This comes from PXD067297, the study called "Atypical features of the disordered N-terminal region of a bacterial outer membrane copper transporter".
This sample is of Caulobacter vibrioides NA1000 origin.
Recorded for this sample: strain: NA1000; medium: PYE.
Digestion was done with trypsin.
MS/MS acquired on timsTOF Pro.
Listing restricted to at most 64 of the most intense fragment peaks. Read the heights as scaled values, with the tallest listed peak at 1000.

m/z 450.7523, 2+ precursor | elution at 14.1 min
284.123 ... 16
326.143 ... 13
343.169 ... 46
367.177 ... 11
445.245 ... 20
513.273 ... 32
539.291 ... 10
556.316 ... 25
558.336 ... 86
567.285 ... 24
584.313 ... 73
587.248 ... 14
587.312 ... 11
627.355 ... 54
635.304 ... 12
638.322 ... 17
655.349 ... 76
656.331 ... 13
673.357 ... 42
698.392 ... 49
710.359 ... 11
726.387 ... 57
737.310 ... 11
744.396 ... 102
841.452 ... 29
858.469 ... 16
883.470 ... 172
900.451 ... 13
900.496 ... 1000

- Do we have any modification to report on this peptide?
  No.

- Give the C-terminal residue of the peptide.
  Arginine, written R.

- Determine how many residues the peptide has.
  9 residues.

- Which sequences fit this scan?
  RADLGAAAR
Probability: 0.99

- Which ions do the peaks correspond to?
  326.143: b3-NH3
343.169: b3
445.245: y5
513.273: b5
556.316: a6
558.336: y6
567.285: b6-NH3
584.313: b6
627.355: a7
638.322: b7-NH3
655.349: b7
656.331: y7-NH3
673.357: y7
698.392: a8
726.387: b8
744.396: y8
900.496: parent

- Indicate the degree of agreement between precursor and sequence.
  Referenced to the computed m/z of 450.7541, the error is -4.1 ppm.

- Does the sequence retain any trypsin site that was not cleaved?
  Yes; the enzyme missed 1, after R1.

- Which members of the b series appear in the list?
  b3, b5, b6, b7 and b8.